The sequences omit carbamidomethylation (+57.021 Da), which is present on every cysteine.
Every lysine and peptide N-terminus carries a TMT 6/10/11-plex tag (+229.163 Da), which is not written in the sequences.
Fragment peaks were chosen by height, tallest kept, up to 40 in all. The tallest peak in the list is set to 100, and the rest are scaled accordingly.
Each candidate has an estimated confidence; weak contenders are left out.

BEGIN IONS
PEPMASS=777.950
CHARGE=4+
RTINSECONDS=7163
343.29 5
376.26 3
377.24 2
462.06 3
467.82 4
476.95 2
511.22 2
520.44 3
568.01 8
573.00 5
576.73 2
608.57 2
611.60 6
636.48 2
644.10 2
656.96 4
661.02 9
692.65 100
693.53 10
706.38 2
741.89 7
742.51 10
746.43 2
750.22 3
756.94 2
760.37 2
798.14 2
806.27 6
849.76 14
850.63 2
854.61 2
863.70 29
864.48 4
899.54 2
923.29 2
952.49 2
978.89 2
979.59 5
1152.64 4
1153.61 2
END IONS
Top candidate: LPPVGSTASLCVSQVPAAPAHPPLRK
Reliability: 0.99
Mods: only the fixed ones
Elemental formula: C134[13C]8H236N36[15N]2O37S
Calculated monoisotopic mass: 3107.7683 Da
Intensity explained: 63%
Bonds covered: 8 of 25
From protein: Puratrophin-1 (PLEKHG4, Q58EX7)
Residues: 649-674
Peak assignments:
692.65  y11++
863.70  b15++
849.76  y14++
742.51  y4
343.29  b1
573.00  y8++
1152.64  b10
376.26  y1
952.49  b8
1153.61  b10 iso1

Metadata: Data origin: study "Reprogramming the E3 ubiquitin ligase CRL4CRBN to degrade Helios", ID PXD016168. The analysed material came from Homo sapiens. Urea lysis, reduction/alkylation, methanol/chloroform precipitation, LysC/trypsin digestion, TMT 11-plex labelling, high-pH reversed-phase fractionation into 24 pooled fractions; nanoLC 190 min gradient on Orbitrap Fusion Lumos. Recorded for this sample: run type: fraction series; strain: Jurkat; material: cells; health: T-cell acute lymphoblastic leukemia cell line; time: 4 hours; tmt channels: vehicle (DMSO) x3, ALV1 1 µM, ALV2 1 µM; fraction: 6. Proteolysis was carried out with trypsin. Mass spectrometer Orbitrap Fusion Lumos, fragmentation CID. Low-resolution MS/MS; allow 0.5 m/z on fragment masses.